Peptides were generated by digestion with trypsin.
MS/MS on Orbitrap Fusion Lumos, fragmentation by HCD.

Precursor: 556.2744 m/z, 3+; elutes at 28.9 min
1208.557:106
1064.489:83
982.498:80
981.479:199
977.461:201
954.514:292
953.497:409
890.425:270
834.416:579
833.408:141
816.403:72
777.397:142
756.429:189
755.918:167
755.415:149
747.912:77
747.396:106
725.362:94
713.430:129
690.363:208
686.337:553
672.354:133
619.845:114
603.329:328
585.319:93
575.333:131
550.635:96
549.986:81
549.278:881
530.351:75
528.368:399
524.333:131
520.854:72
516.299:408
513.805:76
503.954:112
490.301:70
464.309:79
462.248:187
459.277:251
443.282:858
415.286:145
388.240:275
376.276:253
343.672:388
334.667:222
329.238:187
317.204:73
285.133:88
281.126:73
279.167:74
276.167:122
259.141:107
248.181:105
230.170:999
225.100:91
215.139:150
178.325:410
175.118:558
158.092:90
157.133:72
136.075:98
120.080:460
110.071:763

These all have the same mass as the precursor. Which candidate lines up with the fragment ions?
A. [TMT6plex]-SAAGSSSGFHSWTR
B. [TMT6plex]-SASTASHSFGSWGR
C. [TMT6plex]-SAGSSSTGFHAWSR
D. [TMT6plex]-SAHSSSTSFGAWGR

Selected: A, [TMT6plex]-SAAGSSSGFHSWTR.

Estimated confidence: 99%
Assigned peaks: 110.071 (imm(H)); 120.080 (imm(F)); 158.092 (y1-NH3); 175.118 (y1); 225.100 (int HS); 230.170 (intact tag); 259.141 (y2-NH3); 276.167 (y2); 285.133 (int FH); 317.204 (b1); 334.667 (y5-H2O++); 343.672 (y5++); 388.240 (b2); 459.277 (b3); 462.248 (y3); 516.299 (b4); 549.278 (y4); 575.333 (a5); 585.319 (b5-H2O); 603.329 (b5); 672.354 (b6-H2O); 686.337 (y5); 690.363 (b6); 777.397 (b7); 816.403 (b8-H2O); 833.408 (y6); 834.416 (b8); 890.425 (y7); 977.461 (y8); 981.479 (b9); 1064.489 (y9); 1208.557 (y11)